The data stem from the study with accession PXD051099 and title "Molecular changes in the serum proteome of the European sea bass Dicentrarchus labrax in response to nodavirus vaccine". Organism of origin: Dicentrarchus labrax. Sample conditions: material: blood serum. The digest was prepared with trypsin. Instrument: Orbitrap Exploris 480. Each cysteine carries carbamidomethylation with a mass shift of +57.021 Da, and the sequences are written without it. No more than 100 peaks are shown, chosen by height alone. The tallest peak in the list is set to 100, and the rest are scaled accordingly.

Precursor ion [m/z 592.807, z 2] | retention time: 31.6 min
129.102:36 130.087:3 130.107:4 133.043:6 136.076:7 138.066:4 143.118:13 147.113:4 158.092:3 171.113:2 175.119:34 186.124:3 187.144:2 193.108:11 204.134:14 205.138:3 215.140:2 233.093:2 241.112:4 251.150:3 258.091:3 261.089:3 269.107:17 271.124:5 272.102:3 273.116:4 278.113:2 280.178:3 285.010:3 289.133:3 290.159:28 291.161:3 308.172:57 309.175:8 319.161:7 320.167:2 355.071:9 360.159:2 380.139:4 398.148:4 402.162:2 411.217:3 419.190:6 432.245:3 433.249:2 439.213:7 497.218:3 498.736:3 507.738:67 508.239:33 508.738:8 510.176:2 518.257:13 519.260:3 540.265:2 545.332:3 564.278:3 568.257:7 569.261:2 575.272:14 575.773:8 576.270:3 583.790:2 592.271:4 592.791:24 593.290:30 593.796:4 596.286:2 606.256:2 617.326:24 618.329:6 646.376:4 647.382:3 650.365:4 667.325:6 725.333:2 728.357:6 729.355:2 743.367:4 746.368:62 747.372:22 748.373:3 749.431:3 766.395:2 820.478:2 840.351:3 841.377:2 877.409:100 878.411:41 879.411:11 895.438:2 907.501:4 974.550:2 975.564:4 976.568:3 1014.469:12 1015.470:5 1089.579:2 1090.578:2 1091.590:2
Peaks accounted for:
175.119 y1 +R
650.365 y5
749.431 y6 +V
907.501 y8 +SA
278.113 b2 +YN
158.092 y1-NH3
261.089 b2-NH3
136.076 Imm-Y
Suggested sequence: YNSAVFKAER
Reliability: very low
Competing matches: nothing close
Observed mass: 1183.599 Da